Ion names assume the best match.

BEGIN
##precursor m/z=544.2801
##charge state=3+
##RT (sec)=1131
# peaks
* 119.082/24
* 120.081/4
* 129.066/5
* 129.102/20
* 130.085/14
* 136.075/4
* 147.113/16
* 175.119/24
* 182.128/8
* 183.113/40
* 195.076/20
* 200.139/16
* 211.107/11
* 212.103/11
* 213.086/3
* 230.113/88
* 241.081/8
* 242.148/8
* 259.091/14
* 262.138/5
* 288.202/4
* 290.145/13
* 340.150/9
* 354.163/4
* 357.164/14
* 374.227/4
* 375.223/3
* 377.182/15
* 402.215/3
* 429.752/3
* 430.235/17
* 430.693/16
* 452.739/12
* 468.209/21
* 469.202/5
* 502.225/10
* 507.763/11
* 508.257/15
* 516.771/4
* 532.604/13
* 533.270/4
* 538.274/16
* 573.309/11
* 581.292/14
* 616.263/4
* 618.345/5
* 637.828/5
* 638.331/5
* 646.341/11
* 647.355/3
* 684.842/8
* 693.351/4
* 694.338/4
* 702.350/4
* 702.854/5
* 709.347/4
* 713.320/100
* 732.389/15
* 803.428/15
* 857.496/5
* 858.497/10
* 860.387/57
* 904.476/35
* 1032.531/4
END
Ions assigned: 147.11 = y1 +K, 262.14 = y2 +D, 375.22 = y3 +L, 618.35 = y5 +DK, 732.39 = y6 +N, 803.43 = y7 +A, 402.22 = y7²⁺, 904.48 = y8 +T, 452.74 = y8²⁺, 1032.53 = y9 +Q, 516.77 = y9²⁺, 573.31 = y10²⁺ +L, 637.83 = y11²⁺ +E, 702.35 = y12²⁺ +E, 129.10 = y1-H2O, 130.09 = y1-NH3, 507.76 = y9-H2O²⁺, 508.26 = y9-NH3²⁺, 693.35 = y12-H2O²⁺, 211.11 = b2-NH3, 340.15 = b3-NH3, 468.21 = b4-H2O, 469.20 = b4-NH3, 581.29 = b5-H2O, 709.35 = b6-H2O, 200.14 = a2, 538.27 = prec-H2O³⁺, 638.33 = y11²⁺+i, 702.85 = y12²⁺+i
Peptide: QVEELQTANDKLDK [0.99]
Modified residues: none
Chemical formula: C68H115N19O27
Theoretical neutral mass: 1629.8210 Da
Error: -1.5 ppm
Backbone bonds with an ion: 11 of 13
Order not shown by the fragments: Q1-V2, D10-K11

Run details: Comparative proteomics of salivary glands from two phytophagous stink bugs, the invasive brown marmorated stink bug and the native southern green stink bug, to characterise salivary proteins potentially involved in plant-insect interactions. Salivary glands were dissected from mature females of each species and analysed by LC-MS/MS. Sample details: material: salivary glands (mature females); extract: soluble protein, trypsin digest. Enzymatic digestion was performed using trypsin. The mass spectrometer used for acquisition was Q Exactive Plus.